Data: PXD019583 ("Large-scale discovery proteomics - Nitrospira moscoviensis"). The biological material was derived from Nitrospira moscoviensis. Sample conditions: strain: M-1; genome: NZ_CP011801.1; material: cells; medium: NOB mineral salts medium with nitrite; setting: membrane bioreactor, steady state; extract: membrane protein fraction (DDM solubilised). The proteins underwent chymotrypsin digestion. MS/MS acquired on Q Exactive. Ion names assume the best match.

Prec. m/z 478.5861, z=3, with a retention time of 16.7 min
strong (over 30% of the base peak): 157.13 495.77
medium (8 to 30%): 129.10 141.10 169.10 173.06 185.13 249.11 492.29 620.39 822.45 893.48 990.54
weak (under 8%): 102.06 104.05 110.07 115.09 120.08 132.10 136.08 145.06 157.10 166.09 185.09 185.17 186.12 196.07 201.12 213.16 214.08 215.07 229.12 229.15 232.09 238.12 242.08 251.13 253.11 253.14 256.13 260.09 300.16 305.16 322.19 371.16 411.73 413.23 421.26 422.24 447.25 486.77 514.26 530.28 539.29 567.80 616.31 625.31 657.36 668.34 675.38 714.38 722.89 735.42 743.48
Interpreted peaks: immonium F at 120.08, internal PA-CO at 141.10, internal GS at 145.06, internal SP-CO at 157.10, a2 at 157.13, y1 at 166.09, internal PA at 169.10, internal DG at 173.06, internal SP at 185.09, b2 at 185.13, internal ID-CO at 201.12, internal ID at 229.12, internal SPA-H2O at 238.12, internal DGS-H2O at 242.08, internal SPA at 256.13, internal DGS at 260.09, b3 at 300.16, y2-NH3 at 305.16, y2 at 322.19, internal PASD at 371.16, y7^2 at 411.73, y3 at 421.26, y8^2 at 447.25, y9-H2O^2 at 486.77, y4 at 492.29, y9^2 at 495.77, y10-H2O^2 at 530.28, y10^2 at 539.29, y11^2 at 567.80, y12-H2O^2 at 616.31, y5 at 620.39, y12^2 at 625.31, y6 at 735.42, y7 at 822.45, y8 at 893.48, y9 at 990.54
Call: AIDGSPASDKAVRF
Conf.: 0.99
Theoretical neutral mass: 1432.7310 Da | Backbone bonds with an ion: 12 of 13 | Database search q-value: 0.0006 | Source protein: Putative Universal stress protein UspA (NITMOv2_3819, A0A0K2GH77) | Taxon: Nitrospira moscoviensis | Residues the ladder does not order: A1-I2